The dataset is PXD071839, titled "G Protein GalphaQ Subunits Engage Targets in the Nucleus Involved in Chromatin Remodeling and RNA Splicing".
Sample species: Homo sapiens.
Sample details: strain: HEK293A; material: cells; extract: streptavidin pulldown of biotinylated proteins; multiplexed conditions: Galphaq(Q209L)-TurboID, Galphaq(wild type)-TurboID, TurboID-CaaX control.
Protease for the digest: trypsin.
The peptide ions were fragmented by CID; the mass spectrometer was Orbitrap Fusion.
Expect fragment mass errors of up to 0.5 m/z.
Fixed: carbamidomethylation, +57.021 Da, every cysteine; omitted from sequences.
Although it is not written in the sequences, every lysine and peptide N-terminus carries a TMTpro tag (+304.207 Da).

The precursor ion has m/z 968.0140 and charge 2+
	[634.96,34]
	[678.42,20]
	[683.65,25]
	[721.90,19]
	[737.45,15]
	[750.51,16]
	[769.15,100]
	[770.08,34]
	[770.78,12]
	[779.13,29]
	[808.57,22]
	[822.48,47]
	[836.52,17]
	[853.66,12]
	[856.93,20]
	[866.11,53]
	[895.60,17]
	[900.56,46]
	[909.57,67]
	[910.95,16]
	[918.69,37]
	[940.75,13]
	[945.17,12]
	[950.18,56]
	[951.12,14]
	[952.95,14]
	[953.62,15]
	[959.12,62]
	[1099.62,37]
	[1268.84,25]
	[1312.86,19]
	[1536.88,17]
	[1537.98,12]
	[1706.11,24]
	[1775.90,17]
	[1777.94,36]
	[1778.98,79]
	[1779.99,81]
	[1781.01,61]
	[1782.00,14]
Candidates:
* GSSSGGVKSSGGSSSV, probability 0.99
PTMs: only the fixed ones | Share of listed intensity explained: 36% | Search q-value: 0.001 | Protein: Keratin, type II cytoskeletal 1 (KRT1, P04264) | Observed mass: 1934.013 Da | Termini: one end was not made by the enzyme | Residues whose order the peaks leave open: G1-S4, G12-S13
Assignments:
  909.57 b15(2+)
  959.12 parent-H2O(2+)
  866.11 b14(2+)
  822.48 b13(2+)
  1099.62 y9
  634.96 b8(2+)
  1268.84 b8
  808.57 a7
  678.42 b9(2+)
  1312.86 y12
  721.90 b10(2+)
  836.52 b7
  750.51 b11(2+)
  737.45 b6